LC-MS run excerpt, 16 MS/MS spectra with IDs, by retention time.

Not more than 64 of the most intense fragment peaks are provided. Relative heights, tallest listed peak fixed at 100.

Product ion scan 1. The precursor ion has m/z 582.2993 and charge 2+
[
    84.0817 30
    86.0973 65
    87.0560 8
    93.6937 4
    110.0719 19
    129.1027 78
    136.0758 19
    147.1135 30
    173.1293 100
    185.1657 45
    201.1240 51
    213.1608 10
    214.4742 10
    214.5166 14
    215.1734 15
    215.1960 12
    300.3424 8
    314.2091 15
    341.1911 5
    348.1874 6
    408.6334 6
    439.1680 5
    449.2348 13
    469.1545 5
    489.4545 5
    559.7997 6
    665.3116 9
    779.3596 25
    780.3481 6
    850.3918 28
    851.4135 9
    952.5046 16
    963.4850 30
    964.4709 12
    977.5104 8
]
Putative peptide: SILANSETGSGK
Confidence: firm, 99%
Source protein: ATP-dependent RNA helicase DRS1, putative (PF3D7_1251500, A0A144A382); Organism: Plasmodium falciparum; Order taken from the database: S1-I2, S6-E7, G9-G11
Peak labels: immonium K-NH3 84.0817 | immonium L/I 86.0973 | immonium N 87.0560 | y1-H2O 129.1027 | y1 147.1135 | a2 173.1293 | b2 201.1240 | b3 314.2091 | y4 348.1874 | y5 449.2348 | y7 665.3116 | y8 779.3596 | y9 850.3918 | y10 963.4850

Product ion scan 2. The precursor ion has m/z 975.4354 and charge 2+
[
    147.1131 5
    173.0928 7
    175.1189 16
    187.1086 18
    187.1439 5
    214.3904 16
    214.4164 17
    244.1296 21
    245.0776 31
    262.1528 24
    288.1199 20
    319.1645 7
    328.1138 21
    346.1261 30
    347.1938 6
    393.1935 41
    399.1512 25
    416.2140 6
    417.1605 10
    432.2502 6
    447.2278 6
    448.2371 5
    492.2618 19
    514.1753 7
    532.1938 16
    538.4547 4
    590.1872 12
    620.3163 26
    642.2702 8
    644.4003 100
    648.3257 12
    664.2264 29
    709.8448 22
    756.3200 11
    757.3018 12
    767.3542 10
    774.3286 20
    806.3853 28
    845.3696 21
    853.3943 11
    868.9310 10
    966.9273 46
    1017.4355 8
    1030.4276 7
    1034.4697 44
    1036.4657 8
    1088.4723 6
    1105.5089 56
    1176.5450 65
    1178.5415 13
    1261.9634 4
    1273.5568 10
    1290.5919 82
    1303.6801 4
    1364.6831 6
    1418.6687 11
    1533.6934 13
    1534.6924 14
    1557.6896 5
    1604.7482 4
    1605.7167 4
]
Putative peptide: DETADKNAANNGEQVMSR
Confidence: firm, 99%
Source protein: Knob-associated histidine-rich protein (PF3D7_0202000, Q9TY99); Organism: Plasmodium falciparum; Order taken from the database: D1-E2, G12-E13
Peak labels: internal TA 173.0928 | y1 175.1189 | internal DK 244.1296 | b2 245.0776 | y2 262.1528 | internal TAD 288.1199 | b3-H2O 328.1138 | b3 346.1261 | y3 393.1935 | b4-H2O 399.1512 | internal TADK 416.2140 | b4 417.1605 | y4 492.2618 | b5-H2O 514.1753 | b5 532.1938 | y5 620.3163 | b6-H2O 642.2702 | y13²⁺ 709.8448 | b7-H2O 756.3200 | b7-NH3 757.3018 | y14²⁺ 767.3542 | b7 774.3286 | y7 806.3853 | b8 845.3696 | y16²⁺ 853.3943 | parent-NH3²⁺ 966.9273 | y9-NH3 1017.4355 | b10 1030.4276 | y9 1034.4697 | y10-NH3 1088.4723 | y10 1105.5089 | y11 1176.5450 | y12-NH3 1273.5568 | y12 1290.5919 | y13 1418.6687 | y14 1533.6934 | y14 isotope 1534.6924 | b15 1557.6896 | y15 1604.7482

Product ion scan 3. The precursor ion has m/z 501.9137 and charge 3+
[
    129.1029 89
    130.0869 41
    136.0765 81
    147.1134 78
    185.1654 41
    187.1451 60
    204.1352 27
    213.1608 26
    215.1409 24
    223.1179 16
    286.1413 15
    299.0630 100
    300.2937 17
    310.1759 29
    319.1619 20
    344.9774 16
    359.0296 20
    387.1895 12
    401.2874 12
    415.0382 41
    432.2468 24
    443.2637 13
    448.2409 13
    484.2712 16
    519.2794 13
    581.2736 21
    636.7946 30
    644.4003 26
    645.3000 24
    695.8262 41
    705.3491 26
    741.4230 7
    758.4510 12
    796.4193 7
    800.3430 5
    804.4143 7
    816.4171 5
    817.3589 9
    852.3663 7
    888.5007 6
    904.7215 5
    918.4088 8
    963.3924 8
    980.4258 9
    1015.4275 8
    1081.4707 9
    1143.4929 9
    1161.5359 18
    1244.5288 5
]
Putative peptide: LTQSAMRNEYYK
Confidence: good, 90%
Source protein: Glideosome associated protein with multiple membrane spans 1 (PF3D7_1323700, Q8IE80); Organism: Plasmodium falciparum; Order taken from the database: S4-Y10
Peak labels: y1-H2O 129.1029 | y1-NH3 130.0869 | immonium Y 136.0765 | y1 147.1134 | a2 187.1451 | b2 215.1409 | y2 310.1759 | y9²⁺ 581.2736 | y10-NH3²⁺ 636.7946 | y10²⁺ 645.3000 | y11²⁺ 695.8262 | y9 1161.5359

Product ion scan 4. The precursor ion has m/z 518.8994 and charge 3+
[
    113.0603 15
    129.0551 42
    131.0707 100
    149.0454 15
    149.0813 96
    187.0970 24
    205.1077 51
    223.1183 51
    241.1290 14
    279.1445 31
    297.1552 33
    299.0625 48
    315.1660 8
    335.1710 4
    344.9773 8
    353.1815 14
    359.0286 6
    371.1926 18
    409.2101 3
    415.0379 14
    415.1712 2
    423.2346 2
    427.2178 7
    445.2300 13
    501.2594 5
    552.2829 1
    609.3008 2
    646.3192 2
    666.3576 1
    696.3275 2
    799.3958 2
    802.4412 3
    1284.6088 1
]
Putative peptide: NHYISEDSGETFR
Confidence: good, 90%
Source protein: Sortilin (PF3D7_1451800, Q8IKV8); Organism: Plasmodium falciparum; Order taken from the database: N1-Y3, I4-D7, T11-R13
Peak labels: b3 415.1712 | y3 423.2346 | y4 552.2829 | y5 609.3008 | y6 696.3275

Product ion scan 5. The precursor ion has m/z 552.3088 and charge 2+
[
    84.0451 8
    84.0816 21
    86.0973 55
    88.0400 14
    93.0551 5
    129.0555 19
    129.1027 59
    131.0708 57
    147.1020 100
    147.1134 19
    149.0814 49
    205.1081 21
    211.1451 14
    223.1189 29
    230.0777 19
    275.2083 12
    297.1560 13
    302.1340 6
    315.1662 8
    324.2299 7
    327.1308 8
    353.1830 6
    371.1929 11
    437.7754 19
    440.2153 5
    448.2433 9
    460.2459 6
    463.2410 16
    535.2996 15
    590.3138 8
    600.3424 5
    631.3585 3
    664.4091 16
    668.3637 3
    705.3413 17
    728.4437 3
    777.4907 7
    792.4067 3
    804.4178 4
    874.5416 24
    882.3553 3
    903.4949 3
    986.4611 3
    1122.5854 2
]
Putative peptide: DNPLIFEKK
Confidence: firm, 99%
Source protein: 60S ribosomal protein L7a (PF3D7_1424400, Q8ILL2); Organism: Plasmodium falciparum; Order taken from the database: D1-N2, I5-E7
Peak labels: immonium E-H2O 84.0451 | immonium K-NH3 84.0816 | immonium L/I 86.0973 | a1 88.0400 | y1-H2O 129.1027 | y1 147.1134 | b2 230.0777 | y2 275.2083 | internal PLI 324.2299 | b3 327.1308 | y7²⁺ 437.7754 | b4 440.2153 | internal PLIFE 600.3424 | y5 664.4091 | y6 777.4907 | y7 874.5416

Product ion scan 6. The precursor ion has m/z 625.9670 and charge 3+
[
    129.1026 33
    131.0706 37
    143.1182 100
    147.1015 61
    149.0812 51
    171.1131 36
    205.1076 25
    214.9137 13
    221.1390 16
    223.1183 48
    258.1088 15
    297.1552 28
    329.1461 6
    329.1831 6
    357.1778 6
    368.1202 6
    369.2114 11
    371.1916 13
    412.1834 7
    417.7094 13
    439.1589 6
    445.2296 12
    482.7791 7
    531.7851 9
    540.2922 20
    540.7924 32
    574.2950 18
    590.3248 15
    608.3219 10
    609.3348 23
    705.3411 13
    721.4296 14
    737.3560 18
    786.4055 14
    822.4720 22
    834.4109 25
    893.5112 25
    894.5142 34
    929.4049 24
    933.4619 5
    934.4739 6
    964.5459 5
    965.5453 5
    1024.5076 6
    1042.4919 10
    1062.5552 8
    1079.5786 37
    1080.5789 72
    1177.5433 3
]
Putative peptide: IDYVAHDDIPYANNQK
Confidence: good, 90%
Source protein: choline-phosphate cytidylyltransferase (PF3D7_1316600, Q8IEE9); Organism: Plasmodium falciparum; Order taken from the database: I1-H6, A12-K16
Peak labels: y1-H2O 129.1026 | y7²⁺ 417.7094 | y5 574.2950 | y6 737.3560 | y7 834.4109 | b8 929.4049 | b9 1042.4919 | y10 1177.5433

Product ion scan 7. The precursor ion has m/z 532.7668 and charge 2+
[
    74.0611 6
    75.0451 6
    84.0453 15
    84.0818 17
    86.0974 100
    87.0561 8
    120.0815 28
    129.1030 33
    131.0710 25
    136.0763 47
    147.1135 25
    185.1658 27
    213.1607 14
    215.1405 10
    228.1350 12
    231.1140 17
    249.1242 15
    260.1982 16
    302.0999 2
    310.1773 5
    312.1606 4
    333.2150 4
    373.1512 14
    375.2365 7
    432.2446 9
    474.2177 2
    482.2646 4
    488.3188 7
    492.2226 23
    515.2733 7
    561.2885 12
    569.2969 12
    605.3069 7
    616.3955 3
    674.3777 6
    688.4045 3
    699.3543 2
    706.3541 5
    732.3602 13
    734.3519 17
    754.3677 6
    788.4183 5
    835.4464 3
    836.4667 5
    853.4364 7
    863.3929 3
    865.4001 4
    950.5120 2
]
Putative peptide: EFNLEGDIK
Confidence: firm, 99%
Source protein: RNA cytidine acetyltransferase (PF3D7_1020700, Q8IJJ5); Organism: Plasmodium falciparum; Order taken from the database: E1-F2, G6-D7
Peak labels: immonium E-H2O 84.0453 | immonium K-NH3 84.0818 | immonium L/I 86.0974 | immonium N 87.0561 | immonium F 120.0815 | y1-H2O 129.1030 | y1 147.1135 | a2 249.1242 | y2 260.1982 | internal EGD 302.0999 | b3-H2O 373.1512 | y4 432.2446 | y5 561.2885 | y6 674.3777 | y7 788.4183

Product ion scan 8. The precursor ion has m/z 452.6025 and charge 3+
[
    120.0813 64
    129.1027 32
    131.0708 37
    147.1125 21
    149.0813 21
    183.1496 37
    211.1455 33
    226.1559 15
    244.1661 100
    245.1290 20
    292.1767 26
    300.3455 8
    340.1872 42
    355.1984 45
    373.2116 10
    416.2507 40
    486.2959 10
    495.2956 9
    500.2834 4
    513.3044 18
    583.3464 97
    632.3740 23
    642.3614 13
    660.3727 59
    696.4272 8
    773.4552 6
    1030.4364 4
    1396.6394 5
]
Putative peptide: KSSLPFLPIEPK
Confidence: firm, 99%
Source protein: Uncharacterized protein (PF3D7_0813400, C0H4U5); Organism: Plasmodium falciparum; Order taken from the database: K1-L4
Peak labels: immonium F 120.0813 | y1-H2O 129.1027 | y1 147.1125 | internal LP-CO 183.1496 | internal LP 211.1455 | y2-H2O 226.1559 | y2 244.1661 | internal PF 245.1290 | y5²⁺ 292.1767 | internal PIE 340.1872 | y3-H2O 355.1984 | y3 373.2116 | b4 416.2507 | y4 486.2959 | b5-H2O 495.2956 | b5 513.3044 | y5 583.3464 | a6 632.3740 | b6-H2O 642.3614 | b6 660.3727 | y6 696.4272 | b7 773.4552

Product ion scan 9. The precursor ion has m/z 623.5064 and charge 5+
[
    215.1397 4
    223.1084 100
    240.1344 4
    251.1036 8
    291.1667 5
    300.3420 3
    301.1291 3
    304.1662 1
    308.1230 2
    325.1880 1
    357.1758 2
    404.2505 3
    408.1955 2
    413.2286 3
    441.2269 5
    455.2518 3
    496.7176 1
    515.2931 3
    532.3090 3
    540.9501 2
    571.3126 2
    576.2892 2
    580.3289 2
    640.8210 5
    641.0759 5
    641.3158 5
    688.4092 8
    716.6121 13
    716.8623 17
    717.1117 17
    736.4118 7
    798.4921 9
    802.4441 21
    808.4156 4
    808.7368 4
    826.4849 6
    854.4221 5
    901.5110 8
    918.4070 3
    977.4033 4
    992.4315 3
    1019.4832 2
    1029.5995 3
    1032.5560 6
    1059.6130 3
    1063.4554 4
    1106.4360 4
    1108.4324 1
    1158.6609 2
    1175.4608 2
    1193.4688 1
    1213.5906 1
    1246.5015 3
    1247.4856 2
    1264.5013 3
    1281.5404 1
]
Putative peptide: SYGFVHYEDEESAKEAIEKVNGVQLGSK
Confidence: good, 90%
Source protein: Polyadenylate-binding protein (PF3D7_1224300, Q8I5H4); Organism: Plasmodium falciparum; Order taken from the database: S1-Y2, F4-K14, E15-I17, G22-V23, G26-K28
Peak labels: a2 223.1084 | b2 251.1036 | y3 291.1667 | internal HY 301.1291 | internal GFV 304.1662 | b3 308.1230 | y4 404.2505 | internal GFVH 441.2269 | y5 532.3090 | y11-NH3²⁺ 571.3126 | y7 688.4092 | y14²⁺ 736.4118 | y8 802.4441 | y9 901.5110 | y10 1029.5995 | y11 1158.6609

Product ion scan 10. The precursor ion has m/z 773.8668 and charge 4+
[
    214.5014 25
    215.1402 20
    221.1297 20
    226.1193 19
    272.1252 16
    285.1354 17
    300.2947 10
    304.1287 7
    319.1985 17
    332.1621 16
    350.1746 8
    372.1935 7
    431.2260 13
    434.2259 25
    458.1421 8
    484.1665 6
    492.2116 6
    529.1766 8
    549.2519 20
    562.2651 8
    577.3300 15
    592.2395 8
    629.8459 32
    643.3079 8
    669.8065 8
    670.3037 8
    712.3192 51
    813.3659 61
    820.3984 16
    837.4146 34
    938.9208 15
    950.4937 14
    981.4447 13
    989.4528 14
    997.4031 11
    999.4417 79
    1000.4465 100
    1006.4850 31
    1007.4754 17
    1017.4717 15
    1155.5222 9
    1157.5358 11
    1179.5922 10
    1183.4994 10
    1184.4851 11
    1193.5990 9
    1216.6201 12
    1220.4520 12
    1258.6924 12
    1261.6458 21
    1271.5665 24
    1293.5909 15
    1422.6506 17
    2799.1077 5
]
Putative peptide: DAMNNPHLLPLYYQEDNNIEMSTNKK
Confidence: good, 90%
Source protein: Inner membrane complex protein 1e, putative (PF3D7_0304100, O97229); Organism: Plasmodium falciparum; Order taken from the database: D1-L9, P10-L11, Y12-Q14, D16-N18, E20-M21, S22-K26
Peak labels: b5-NH3 529.1766 | y5 577.3300 | y7-NH3 820.3984 | y7 837.4146 | y15²⁺ 938.9208 | y8 950.4937 | b9-NH3 989.4528 | b9 1006.4850 | b11 1216.6201 | y11 1293.5909 | y12 1422.6506

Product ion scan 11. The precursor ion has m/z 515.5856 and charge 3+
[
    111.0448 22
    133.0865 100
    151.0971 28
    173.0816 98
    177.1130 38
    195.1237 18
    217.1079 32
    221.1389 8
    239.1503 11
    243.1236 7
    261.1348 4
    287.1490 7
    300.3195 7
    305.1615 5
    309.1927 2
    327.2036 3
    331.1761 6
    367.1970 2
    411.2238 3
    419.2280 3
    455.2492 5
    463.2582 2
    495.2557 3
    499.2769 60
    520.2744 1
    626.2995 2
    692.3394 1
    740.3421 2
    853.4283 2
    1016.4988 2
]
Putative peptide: GDLDKYLNMSNFK
Confidence: good, 90%
Source protein: Cytoadherence linked asexual protein 9 (PF3D7_0935800, Q8I2G2); Organism: Plasmodium falciparum; Order taken from the database: G1-K5, S10-K13
Peak labels: y4 495.2557 | y5 626.2995 | y6 740.3421 | y7 853.4283 | y8 1016.4988

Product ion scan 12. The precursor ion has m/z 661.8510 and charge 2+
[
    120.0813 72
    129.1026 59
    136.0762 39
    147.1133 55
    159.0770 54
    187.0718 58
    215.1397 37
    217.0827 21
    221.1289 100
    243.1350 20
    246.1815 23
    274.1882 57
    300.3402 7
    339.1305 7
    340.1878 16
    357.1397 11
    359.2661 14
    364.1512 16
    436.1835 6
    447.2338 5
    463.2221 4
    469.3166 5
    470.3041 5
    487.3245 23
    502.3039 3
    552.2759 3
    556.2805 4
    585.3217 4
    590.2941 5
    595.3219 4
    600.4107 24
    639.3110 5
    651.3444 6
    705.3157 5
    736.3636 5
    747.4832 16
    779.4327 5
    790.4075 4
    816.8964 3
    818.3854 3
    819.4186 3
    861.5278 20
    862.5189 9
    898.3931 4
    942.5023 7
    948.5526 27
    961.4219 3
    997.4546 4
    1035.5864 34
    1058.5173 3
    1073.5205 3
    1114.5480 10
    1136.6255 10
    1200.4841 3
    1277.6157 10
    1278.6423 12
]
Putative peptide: DATSSNFIQIVK
Confidence: firm, 99%
Source protein: Proteasome subunit beta (PF3D7_0803800, Q7K6A9); Organism: Plasmodium falciparum; Order taken from the database: D1-A2
Peak labels: immonium F 120.0813 | y1-H2O 129.1026 | y1 147.1133 | a2 159.0770 | b2 187.0718 | y2 246.1815 | b4-H2O 357.1397 | y3 359.2661 | internal SSNF 436.1835 | y4-H2O 469.3166 | y4 487.3245 | internal FIQI 502.3039 | y5 600.4107 | y6 747.4832 | y7 861.5278 | y8 948.5526 | y9 1035.5864 | y10 1136.6255

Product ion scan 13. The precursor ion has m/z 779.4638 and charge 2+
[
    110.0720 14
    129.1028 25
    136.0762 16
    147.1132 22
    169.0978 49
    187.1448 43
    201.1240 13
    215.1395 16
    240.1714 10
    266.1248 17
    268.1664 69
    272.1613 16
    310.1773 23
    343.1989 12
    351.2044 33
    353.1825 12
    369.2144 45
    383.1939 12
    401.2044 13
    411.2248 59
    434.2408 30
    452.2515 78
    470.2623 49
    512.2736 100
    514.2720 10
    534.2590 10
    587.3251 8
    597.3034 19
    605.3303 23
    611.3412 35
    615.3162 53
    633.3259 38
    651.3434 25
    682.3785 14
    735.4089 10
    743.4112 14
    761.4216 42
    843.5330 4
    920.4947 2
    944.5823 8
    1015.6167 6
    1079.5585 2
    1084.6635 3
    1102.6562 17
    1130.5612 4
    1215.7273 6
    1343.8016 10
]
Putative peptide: TIGALSATQLAILASK
Confidence: good, 90%
Source protein: Armadillo-domain containing rhoptry protein (PF3D7_0414900, C0H4A5); Organism: Plasmodium falciparum; Order taken from the database: T1-I2, Q9-S15
Peak labels: y1-H2O 129.1028 | y1 147.1132 | a2 187.1448 | b2 215.1395 | b3 272.1613 | b4 343.1989 | y8 843.5330 | y9 944.5823 | y10 1015.6167 | y11 1102.6562 | y12 1215.7273 | y14 1343.8016

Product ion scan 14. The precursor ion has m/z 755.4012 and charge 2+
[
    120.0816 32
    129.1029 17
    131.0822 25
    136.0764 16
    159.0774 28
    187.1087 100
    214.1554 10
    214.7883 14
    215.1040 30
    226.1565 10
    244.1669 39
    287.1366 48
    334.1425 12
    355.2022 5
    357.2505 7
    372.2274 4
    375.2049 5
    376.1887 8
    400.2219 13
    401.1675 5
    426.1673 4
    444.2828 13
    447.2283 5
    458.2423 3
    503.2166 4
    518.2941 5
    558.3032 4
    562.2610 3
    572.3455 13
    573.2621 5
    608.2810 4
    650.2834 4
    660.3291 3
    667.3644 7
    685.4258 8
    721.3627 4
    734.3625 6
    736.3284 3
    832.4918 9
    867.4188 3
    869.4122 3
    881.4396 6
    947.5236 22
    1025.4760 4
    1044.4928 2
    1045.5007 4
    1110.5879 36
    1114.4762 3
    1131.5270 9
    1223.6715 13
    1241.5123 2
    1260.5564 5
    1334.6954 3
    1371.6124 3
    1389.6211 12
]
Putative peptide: SAQLYDFIQSLPK
Confidence: firm, 99%
Source protein: Multidrug resistance protein 2 (PF3D7_1447900, Q8IKZ6); Organism: Plasmodium falciparum; Order taken from the database: S1-A2, P12-K13
Peak labels: immonium F 120.0816 | y1-H2O 129.1029 | a2 131.0822 | immonium Y 136.0764 | b2 159.0774 | y2-H2O 226.1565 | y2 244.1669 | b3 287.1366 | y3 357.2505 | a4 372.2274 | internal DFI 376.1887 | b4 400.2219 | internal YDF 426.1673 | y4 444.2828 | y5 572.3455 | y11-H2O²⁺ 667.3644 | y6 685.4258 | y7 832.4918 | y8 947.5236 | y9 1110.5879 | y10 1223.6715 | y11-NH3 1334.6954

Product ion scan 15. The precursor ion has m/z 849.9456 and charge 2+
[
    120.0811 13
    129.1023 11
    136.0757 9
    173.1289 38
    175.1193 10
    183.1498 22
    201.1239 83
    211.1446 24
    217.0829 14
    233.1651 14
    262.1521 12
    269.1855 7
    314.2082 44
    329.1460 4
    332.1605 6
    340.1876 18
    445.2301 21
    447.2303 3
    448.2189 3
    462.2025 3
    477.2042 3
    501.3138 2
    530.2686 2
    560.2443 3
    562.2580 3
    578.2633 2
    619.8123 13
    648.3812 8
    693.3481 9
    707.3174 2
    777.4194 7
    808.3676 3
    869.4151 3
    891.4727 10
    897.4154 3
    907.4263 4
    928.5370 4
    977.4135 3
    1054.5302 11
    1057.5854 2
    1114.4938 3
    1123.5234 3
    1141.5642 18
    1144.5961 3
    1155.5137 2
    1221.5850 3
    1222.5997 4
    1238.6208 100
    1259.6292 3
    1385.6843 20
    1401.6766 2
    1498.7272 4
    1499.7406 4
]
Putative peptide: SIIFPSYNEFNLVR
Confidence: firm, 99%
Source protein: tyrosine--tRNA ligase (PF3D7_0807900, Q8IAR7); Organism: Plasmodium falciparum; Order taken from the database: S1-I2, N11-V13
Peak labels: immonium F 120.0811 | immonium Y 136.0757 | a2 173.1289 | y1 175.1193 | b2 201.1239 | b3 314.2082 | internal FPS 332.1605 | y4 501.3138 | y10²⁺ 619.8123 | y5 648.3812 | y11²⁺ 693.3481 | y6 777.4194 | y7 891.4727 | y8 1054.5302 | y9 1141.5642 | y10-NH3 1221.5850 | y10 1238.6208 | y11 1385.6843

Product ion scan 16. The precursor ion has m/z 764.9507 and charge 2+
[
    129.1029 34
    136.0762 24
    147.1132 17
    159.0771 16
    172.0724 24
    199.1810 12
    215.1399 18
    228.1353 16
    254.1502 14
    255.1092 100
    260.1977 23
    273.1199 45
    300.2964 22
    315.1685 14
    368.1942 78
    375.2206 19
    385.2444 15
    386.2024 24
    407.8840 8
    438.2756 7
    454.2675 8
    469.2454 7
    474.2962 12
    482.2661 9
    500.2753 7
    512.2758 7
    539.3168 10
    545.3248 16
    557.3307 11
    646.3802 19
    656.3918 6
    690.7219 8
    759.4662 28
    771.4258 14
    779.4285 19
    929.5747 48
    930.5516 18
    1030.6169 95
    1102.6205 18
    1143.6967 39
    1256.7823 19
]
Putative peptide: NGTLITGIITAVDIK
Confidence: firm, 99%
Source protein: Small nuclear ribonucleoprotein Sm D1 (PF3D7_1125500, Q8IIA8); Organism: Plasmodium falciparum; Order taken from the database: N1-G2, G7-I8
Peak labels: y1-H2O 129.1029 | y1 147.1132 | internal GT 159.0771 | b2 172.0724 | internal TL 215.1399 | b3-H2O 255.1092 | y2 260.1977 | b3 273.1199 | b4-H2O 368.1942 | y3 375.2206 | internal GTLI 385.2444 | b4 386.2024 | y4 474.2962 | b5-NH3 482.2661 | y5 545.3248 | y6 646.3802 | y7 759.4662 | y9 929.5747 | y10 1030.6169 | y11 1143.6967 | y12 1256.7823

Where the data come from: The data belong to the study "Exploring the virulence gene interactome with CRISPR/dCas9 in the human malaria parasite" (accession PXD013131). The material is from Plasmodium falciparum 3D7. The study identifies proteins associated with var virulence gene regulatory elements in Plasmodium falciparum by targeting a tagged, catalytically inactive Cas9 to var promoters or introns, cross-linking, and immunoprecipitating chromatin for label-free proteomics. A non-targeted dCas9 strain served as background control, with replicate immunoprecipitations per strain. Experimental condition: strain: 3D7. Proteolysis was carried out with trypsin. Which instrument and fragmentation? Q Exactive HF-X and HCD.